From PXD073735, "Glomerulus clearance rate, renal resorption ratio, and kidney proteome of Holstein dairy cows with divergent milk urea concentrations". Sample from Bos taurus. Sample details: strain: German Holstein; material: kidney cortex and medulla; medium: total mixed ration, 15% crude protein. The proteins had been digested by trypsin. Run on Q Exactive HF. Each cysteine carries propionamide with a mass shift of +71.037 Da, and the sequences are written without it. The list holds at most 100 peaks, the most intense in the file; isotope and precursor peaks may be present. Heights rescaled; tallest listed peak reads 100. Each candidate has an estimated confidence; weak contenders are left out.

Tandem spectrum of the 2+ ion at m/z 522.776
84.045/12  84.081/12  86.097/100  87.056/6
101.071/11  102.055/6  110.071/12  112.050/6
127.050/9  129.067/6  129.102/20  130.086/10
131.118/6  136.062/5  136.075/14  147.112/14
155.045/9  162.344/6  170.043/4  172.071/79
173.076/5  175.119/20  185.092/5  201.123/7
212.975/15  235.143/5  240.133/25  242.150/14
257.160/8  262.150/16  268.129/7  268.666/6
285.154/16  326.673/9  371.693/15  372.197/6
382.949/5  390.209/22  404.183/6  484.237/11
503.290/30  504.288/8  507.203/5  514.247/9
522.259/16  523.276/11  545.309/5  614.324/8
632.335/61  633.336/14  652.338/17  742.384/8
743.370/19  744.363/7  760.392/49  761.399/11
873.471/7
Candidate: GNIQEIQSR (very strong, 99%)
Matched intensity: 65%
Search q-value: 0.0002
Source protein: Ribosome-releasing factor 2, mitochondrial (GFM2, A6QNM2)
Residues: 711-719
Species: Bos taurus
Order not fixed by the main ion series: G1-N2
Fragment ions: imm(E-H2O) (84.045), imm(L/I) (86.097), imm(N) (87.056), imm(Q) (101.071), imm(E) (102.055), b2-NH3 (155.045), b2 (172.071), b2 isotope (173.076), y1 (175.119), internal-IQ (242.150), a3 (257.160), y2 (262.150), b3-NH3 (268.129), b3 (285.154), y6-H2O(2+) (371.693), y3-H2O (372.197), y3 (390.209), y4 (503.290), y5-H2O (614.324), y5 (632.335), y5 isotope (633.336), y6-H2O (742.384), y6-NH3 (743.370), y6 (760.392), y6 isotope (761.399), y7 (873.471)